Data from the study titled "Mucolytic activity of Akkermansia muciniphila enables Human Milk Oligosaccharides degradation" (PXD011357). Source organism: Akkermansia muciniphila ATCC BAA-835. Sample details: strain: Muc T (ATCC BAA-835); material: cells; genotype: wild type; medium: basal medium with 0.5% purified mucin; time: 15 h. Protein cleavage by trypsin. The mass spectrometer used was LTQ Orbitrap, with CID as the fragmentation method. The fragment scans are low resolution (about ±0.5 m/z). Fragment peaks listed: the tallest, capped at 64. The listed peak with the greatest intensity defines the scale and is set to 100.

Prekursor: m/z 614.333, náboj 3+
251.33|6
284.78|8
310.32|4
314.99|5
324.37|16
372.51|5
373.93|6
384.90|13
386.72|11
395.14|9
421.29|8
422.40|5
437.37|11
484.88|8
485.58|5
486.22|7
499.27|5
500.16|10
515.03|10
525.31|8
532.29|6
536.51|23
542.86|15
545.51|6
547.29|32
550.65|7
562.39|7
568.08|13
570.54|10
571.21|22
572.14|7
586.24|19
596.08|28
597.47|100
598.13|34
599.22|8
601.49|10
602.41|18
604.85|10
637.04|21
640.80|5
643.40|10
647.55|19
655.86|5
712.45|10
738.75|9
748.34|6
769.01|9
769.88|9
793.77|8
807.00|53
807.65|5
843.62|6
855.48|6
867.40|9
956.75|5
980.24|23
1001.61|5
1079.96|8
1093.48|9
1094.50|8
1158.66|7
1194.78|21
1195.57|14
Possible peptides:
#1 IPADQVDQLLTPIFDR: high, 90%
Modifications: none
Elemental formula: C83H133N21O26
Monoisotopic mass: 1839.9731 Da
Intensity explained: 35%
Bond coverage: 5 of 15
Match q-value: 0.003
Taxon: Akkermansia muciniphila
Precursor neutral mass: 1839.977 Da
Order not fixed by the main ion series: I1-Q5, V6-Q8, P12-I13, F14-R16
Ion assignments: 324.37 (y5++) | 437.37 (y3+) | 525.31 (b5+) | 547.29 (b10++) | 597.47 (b11++) | 647.55 (y5+) | 748.34 (y6+) | 807.00 (y14-H2O++) | 843.62 (y7-H2O+) | 867.40 (b8+) | 956.75 (y8-H2O+) | 1194.78 (b11+)